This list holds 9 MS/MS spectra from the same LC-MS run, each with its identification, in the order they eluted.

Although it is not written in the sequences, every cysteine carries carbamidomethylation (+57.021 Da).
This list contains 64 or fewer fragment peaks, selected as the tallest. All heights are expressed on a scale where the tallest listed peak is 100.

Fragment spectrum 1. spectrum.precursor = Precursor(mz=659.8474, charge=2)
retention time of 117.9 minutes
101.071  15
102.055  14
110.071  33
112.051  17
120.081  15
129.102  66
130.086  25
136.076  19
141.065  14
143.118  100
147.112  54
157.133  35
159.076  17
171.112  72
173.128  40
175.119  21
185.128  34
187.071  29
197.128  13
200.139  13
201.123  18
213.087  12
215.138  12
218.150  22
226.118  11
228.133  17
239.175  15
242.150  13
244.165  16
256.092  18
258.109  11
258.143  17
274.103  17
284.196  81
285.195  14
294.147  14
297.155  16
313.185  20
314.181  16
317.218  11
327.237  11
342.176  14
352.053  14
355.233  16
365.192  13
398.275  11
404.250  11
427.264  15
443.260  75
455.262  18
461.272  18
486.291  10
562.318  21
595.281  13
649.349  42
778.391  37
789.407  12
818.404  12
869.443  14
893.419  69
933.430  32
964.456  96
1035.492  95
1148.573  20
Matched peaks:
y1 +K	147.112
y2 +A	218.150
y3 +V	317.218
y4 +S	404.250
y5 +G	461.272
y6 +T	562.318
y7 +S	649.349
y8 +E	778.391
y9 +D	893.419
y10 +A	964.456
y11 +A	1035.492
y12 +L	1148.573
b2 +GI	171.112
b3 +L	284.196
b4 +A	355.233
y1-H2O	129.102
y1-NH3	130.086
y2-H2O	200.139
y2-NH3	201.123
y5-H2O	443.260
a2	143.118
a4	327.237
internal-TG-H2O	141.065
internal-LA-CO	157.133
internal-TG	159.076
internal-LA	185.128
internal-AD	187.071
internal-AAD	258.109
internal-SVA	258.143
Imm-E	102.055
First choice: GILAADESTGSVAK, 99%
Calculated mass: 1317.6776 Da; Order taken from the database: G1-I2

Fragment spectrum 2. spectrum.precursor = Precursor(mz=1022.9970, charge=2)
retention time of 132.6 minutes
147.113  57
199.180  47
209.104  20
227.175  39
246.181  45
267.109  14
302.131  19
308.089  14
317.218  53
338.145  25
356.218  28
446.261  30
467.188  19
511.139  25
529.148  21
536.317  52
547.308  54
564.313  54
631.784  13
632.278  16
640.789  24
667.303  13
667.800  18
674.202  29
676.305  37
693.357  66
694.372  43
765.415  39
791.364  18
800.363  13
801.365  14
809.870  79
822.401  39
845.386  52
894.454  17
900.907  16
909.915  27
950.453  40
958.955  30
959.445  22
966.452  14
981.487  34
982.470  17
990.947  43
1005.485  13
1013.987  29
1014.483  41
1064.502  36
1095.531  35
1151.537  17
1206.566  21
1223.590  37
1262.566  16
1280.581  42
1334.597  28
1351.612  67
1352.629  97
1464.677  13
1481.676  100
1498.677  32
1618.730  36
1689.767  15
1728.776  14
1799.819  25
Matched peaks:
y1 +K	147.113
y2 +V	246.181
y3 +A	317.218
y4 +E	446.261
y5 +T	547.308
y6 +F	694.372
y7 +A	765.415
y8 +E	894.454
y9 +S	981.487
y10 +N	1095.531
y11 +Q	1223.590
y12 +E	1352.629
y13 +E	1481.676
y14 +H	1618.730
y14^2	809.870
y15 +A	1689.767
y15^2	845.386
y16^2 +E	909.915
y17^2 +L	966.452
b2 +LL	227.175
b3 +E	356.218
b5 +AH	564.313
b6 +E	693.357
b7 +E	822.401
b8 +Q	950.453
b9 +N	1064.502
b10 +S	1151.537
b11 +E	1280.581
b11^2	640.789
b12 +A	1351.612
b12^2	676.305
b13 +F	1498.677
b14^2 +T	800.363
b15 +E	1728.776
b16 +A	1799.819
y11-NH3	1206.566
y14-NH3^2	801.365
y16-H2O^2	900.907
b11-H2O	1262.566
b11-H2O^2	631.784
b11-NH3^2	632.278
b12-NH3	1334.597
b12-H2O^2	667.303
b12-NH3^2	667.800
b14-H2O^2	791.364
a2	199.180
a5	536.317
precursor-H2O^2	1013.987
precursor-NH3^2	1014.483
internal-AH	209.104
internal-HE	267.109
internal-EAH	338.145
internal-EAHE	467.188
First choice: LLEAHEEQNSEAFTEAVK, 99%
Calculated mass: 2043.9749 Da; Protein: Zgc:112161 (napba, Q502J1); Location: 247-264; Order taken from the database: none

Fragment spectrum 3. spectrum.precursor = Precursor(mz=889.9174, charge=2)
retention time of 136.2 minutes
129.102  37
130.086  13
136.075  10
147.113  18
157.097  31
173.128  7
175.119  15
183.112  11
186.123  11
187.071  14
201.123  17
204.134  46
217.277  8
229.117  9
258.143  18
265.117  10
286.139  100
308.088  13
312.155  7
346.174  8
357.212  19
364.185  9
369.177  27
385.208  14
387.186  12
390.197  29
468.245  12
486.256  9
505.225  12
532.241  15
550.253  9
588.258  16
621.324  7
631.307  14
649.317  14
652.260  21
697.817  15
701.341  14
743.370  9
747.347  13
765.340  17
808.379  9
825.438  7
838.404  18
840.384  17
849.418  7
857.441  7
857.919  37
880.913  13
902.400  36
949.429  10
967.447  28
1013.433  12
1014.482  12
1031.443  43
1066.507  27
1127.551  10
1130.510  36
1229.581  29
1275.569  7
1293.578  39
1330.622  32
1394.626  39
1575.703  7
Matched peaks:
y1 +K	147.113
y2 +G	204.134
y4 +GE	390.197
y5 +D	505.225
y6 +M(+15.99)	652.260
y7 +L	765.340
y8 +H	902.400
y9 +E	1031.443
y10 +V	1130.510
y11 +Y	1293.578
y12 +T	1394.626
y12^2	697.817
y13^2 +V	747.347
y15^2 +GE	840.384
b2 +VG	157.097
b3 +E	286.139
b4 +V	385.208
b5 +T	486.256
b6 +Y	649.317
b9 +VEH	1014.482
b14	1575.703
y1-NH3	130.086
y2-H2O	186.123
y6-CH4SO	588.258
y7-CH4SO	701.341
y8-CH4SO	838.404
y9-CH4SO	967.447
y9-H2O	1013.433
y11-CH4SO	1229.581
y11-H2O	1275.569
y12-CH4SO	1330.622
y15-CH4SO^2	808.379
b5-H2O	468.245
b6-H2O	631.307
a2	129.102
a3	258.143
a4	357.212
a6	621.324
precursor-CH4SO^2	857.919
precursor-H2O^2	880.913
internal-VT-CO	173.128
internal-VT-H2O	183.112
internal-GE	187.071
internal-VT	201.123
internal-EV	229.117
internal-TY	265.117
internal-VTY-H2O	346.174
internal-VTY	364.185
internal-GEVT	387.186
Imm-Y	136.075
First choice: VGEVTYVEHLM(+15.99)DGEGK, 99%
Calculated mass: 1777.8193 Da; Protein: Heterogeneous nuclear ribonucleoprotein M (hnrnpm, F1R2E0); Location: 72-87; Order taken from the database: G13-E14

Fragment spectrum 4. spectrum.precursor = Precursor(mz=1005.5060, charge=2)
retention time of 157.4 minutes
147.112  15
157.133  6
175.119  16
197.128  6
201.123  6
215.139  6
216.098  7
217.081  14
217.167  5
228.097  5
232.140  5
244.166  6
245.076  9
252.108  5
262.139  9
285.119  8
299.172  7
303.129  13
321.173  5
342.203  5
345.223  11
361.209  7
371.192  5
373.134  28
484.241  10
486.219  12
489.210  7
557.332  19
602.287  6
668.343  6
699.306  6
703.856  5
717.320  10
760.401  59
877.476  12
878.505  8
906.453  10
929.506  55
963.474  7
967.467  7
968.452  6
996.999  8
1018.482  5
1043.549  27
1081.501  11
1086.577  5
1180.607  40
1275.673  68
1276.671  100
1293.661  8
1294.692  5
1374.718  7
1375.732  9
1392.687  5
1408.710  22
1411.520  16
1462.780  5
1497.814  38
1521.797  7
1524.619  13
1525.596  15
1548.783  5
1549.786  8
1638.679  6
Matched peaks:
y1 +R	175.119
y2 +G	232.140
y3 +I	345.223
y9	929.506
y10 +N	1043.549
y11 +H	1180.607
y13 +DI	1408.710
y14 +L	1521.797
b3 +SSQ	303.129
b4 +W	489.210
b5 +L	602.287
b6 +D	717.320
b8 +IH	967.467
b9 +N	1081.501
y12-H2O	1275.673
y12-NH3	1276.671
b3-H2O	285.119
b6-H2O	699.306
precursor-NH3^2	996.999
internal-SQ	216.098
internal-SE	217.081
internal-HN	252.108
internal-LDI	342.203
internal-PATSE	486.219
First choice: SSQWLDIHNPATSEVIGR, 99%
Calculated mass: 2008.9967 Da; Protein: Methylmalonate-semialdehyde/malonate-semialdehyde dehydrogenase [acylating], mitochondrial (aldh6a1, Q6DHT4); Location: 43-60; Order taken from the database: S1-Q3, P10-V15

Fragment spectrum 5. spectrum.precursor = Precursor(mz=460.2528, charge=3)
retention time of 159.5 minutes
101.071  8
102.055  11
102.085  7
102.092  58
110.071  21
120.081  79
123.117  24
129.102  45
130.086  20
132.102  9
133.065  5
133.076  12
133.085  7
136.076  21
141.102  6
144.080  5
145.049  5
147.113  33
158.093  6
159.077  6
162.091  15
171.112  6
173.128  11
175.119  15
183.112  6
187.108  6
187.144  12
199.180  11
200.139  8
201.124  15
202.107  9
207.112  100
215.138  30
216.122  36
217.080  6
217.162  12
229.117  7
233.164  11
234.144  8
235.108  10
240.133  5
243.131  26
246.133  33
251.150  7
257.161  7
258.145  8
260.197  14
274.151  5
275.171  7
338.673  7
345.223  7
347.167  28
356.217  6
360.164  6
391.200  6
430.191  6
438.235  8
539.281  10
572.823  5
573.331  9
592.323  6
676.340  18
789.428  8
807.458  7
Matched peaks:
y1 +K	147.113
y2 +Q	275.171
y3 +Y	438.235
y4 +T	539.281
y5 +H	676.340
y5^2	338.673
y6 +L	789.428
y9^2 +LEI	572.823
b2 +SF	235.108
y1-H2O	129.102
y1-NH3	130.086
y2-H2O	257.161
y2-NH3	258.145
a2	207.112
internal-LEI	356.217
Imm-Q	101.071
Imm-E	102.055
Imm-H	110.071
Imm-F	120.081
Imm-Y	136.076
First choice: SFLEILHTYQK, 99%
Calculated mass: 1377.7293 Da; Protein: Paired amphipathic helix protein Sin3a (sin3ab, A0A8M3B4C3); Location: 324-334; Order taken from the database: S1-F2, L3-I5

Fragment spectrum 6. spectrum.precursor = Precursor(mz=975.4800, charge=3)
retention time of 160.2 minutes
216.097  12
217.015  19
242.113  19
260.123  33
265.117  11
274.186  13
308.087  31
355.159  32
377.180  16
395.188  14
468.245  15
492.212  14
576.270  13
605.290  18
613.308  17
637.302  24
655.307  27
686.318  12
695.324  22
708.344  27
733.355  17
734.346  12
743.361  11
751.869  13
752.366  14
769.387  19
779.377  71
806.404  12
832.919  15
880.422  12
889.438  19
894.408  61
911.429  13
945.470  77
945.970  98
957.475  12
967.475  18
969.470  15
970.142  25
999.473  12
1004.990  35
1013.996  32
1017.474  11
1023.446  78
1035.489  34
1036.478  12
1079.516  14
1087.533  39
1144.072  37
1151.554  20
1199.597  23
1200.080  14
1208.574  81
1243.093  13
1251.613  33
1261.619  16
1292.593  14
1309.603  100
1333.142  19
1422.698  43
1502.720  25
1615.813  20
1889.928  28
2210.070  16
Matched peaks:
y5	637.302
y6 +A	708.344
y7 +A	779.377
y8 +D	894.408
y9 +E	1023.446
y10 +K	1151.554
y10^2	576.270
y11 +G	1208.574
y12 +T	1309.603
y12^2	655.307
y13 +I	1422.698
y17	1889.928
y17^2	945.470
y18^2 +H	1013.996
y19^2 +F	1087.533
y20^2 +L	1144.072
y22^2 +SQ	1251.613
y23^2 +Y	1333.142
b3 +TGT	260.123
b9	1035.489
b12^2 +PEQ	695.324
b13 +L	1502.720
b13^2	751.869
b14 +I	1615.813
y12-NH3	1292.593
y18-H2O^2	1004.990
y21-NH3^2	1199.597
y22-NH3^2	1243.093
b3-H2O	242.113
b5-H2O	492.212
b7-H2O	733.355
b8-H2O	880.422
b9-H2O	1017.474
b12-H2O^2	686.318
b13-NH3^2	743.361
precursor-H2O^3	969.470
internal-SQ	216.097
internal-TY	265.117
internal-PEQ	355.159
internal-PEQL	468.245
b13^2 iso1	752.366
y17^2 iso1	945.970
First choice: TGTYSQLFHPEQLITGKEDAANNYAR, 99%
Calculated mass: 2923.4100 Da; Protein: Tubulin, alpha 2 isoform X1 (tuba2, A0AC58GPU6); Location: 89-114; Order taken from the database: T1-T3, S5-Q6, P10-Q12, N22-R26

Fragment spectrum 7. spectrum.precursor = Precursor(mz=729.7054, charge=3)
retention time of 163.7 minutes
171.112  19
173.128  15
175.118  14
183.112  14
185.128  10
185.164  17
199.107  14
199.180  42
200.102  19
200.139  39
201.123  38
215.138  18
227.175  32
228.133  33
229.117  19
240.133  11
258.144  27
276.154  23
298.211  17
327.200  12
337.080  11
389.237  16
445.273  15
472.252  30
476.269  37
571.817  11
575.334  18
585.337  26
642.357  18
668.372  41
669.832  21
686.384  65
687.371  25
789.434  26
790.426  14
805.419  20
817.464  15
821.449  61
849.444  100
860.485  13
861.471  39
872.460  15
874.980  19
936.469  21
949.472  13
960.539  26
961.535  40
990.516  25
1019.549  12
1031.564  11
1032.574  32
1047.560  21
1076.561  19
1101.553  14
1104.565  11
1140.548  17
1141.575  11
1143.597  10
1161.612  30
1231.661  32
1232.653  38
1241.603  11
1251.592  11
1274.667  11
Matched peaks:
y2 +EK	276.154
y3 +I	389.237
y4 +S	476.269
y5 +V	575.334
y7 +DV	789.434
y8 +M(+15.99)	936.469
y10 +GF	1140.548
y11 +T	1241.603
y12^2 +P	669.832
b4	472.252
b5 +I	585.337
b6 +T	686.384
b7 +Y	849.444
b9 +PT	1047.560
b10 +G	1104.565
y2-H2O	258.144
y10-CH4SO	1076.561
y12-CH4SO	1274.667
b6-H2O	668.372
a7	821.449
a9	1019.549
First choice: VRTDITYPTGFM(+15.99)DVVSIEK, 99%
Calculated mass: 2186.0929 Da; Protein: Small ribosomal subunit protein eS4 (rps4x, Q642H9); Location: 76-94; Order taken from the database: V1-D4, D13-V14, E18-K19
Likely also present: ILAQATSDLVNAIK [z=2] - b2 227.175, b3 298.211, y4 445.273, y9 960.539, y10 1031.564

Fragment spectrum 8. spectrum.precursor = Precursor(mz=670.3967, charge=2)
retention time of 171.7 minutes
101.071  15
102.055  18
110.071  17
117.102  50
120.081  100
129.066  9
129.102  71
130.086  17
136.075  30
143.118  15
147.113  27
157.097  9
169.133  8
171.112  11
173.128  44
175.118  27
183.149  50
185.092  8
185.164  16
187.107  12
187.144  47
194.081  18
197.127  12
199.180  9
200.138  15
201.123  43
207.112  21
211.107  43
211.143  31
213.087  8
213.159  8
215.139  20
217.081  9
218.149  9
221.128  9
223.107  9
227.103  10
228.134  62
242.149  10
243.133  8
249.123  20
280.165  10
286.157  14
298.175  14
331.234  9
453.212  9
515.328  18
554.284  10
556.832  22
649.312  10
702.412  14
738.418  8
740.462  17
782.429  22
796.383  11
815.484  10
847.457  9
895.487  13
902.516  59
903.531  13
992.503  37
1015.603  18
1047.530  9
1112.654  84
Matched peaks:
y1 +K	147.113
y2 +A	218.149
y3 +L	331.234
y7	815.484
y8 +S	902.516
y9 +L	1015.603
y10 +P	1112.654
y10^2	556.832
b2 +VQ	228.134
y1-H2O	129.102
y1-NH3	130.086
y2-NH3	201.123
b2-NH3	211.107
a2	200.138
internal-PLS-H2O	280.165
internal-PLS	298.175
Imm-Q	101.071
Imm-E	102.055
First choice: VQPLSLEELLAK, 99%
Calculated mass: 1338.7759 Da; Protein: Probable ATP-dependent RNA helicase DDX23 isoform X1 (ddx23, A0AC58IJ23); Location: 130-141; Order taken from the database: V1-Q2, L6-L9

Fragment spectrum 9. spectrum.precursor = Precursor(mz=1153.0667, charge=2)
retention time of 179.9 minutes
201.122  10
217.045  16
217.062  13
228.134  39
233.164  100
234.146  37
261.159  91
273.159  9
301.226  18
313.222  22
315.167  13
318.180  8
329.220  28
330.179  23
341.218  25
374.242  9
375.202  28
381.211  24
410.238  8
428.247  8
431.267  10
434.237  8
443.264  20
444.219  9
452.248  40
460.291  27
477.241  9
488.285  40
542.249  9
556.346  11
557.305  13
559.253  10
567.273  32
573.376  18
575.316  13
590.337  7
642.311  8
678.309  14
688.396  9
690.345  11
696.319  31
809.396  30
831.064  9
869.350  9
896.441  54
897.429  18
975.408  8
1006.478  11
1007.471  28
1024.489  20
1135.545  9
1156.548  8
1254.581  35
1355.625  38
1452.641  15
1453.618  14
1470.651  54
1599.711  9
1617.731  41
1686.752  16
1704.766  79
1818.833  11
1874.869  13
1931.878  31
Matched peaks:
y2 +SK	234.146
y3 +F	381.211
y4 +A	452.248
y5 +D	567.273
y6 +E	696.319
y7 +L	809.396
y8 +S	896.441
y9 +Q	1024.489
y11 +TE	1254.581
y12 +T	1355.625
y12^2	678.309
y13 +D	1470.651
y14 +F	1617.731
y15 +S	1704.766
y17 +GL	1874.869
y18 +G	1931.878
b2 +LF	261.159
b3 +I	374.242
b4 +G	431.267
b5 +G	488.285
b7 +LS	688.396
y4-H2O	434.237
y9-H2O	1006.478
y9-NH3	1007.471
y13-H2O	1452.641
y13-NH3	1453.618
y14-H2O	1599.711
y15-H2O	1686.752
a2	233.164
a5	460.291
internal-LS	201.122
internal-IGG	228.134
internal-GGLS	315.167
internal-FIG	318.180
internal-IGGL	341.218
internal-FIGG	375.202
First choice: LFIGGLSFDTTEQSLEDAFSK, 99%
Calculated mass: 2304.1162 Da; Protein: Cold-inducible RNA-binding protein A (cirbpa, Q566W6); Location: 7-27; Order taken from the database: L1-F2, T11-E12, S20-K21

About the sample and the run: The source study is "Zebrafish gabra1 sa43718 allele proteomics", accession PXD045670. The sample material stems from Danio rerio. Proteomics of whole brain homogenates from zebrafish larvae carrying the gabra1 sa43718 nonsense allele compared with wildtype siblings. Pools of nine brains per genotype with two biological replicates were analysed to find proteins with abnormal expression after loss of gabra1 function. Sample details: material: whole brain homogenate. The peptides come from proteins digested with trypsin. The experiment used Q Exactive as its mass spectrometer.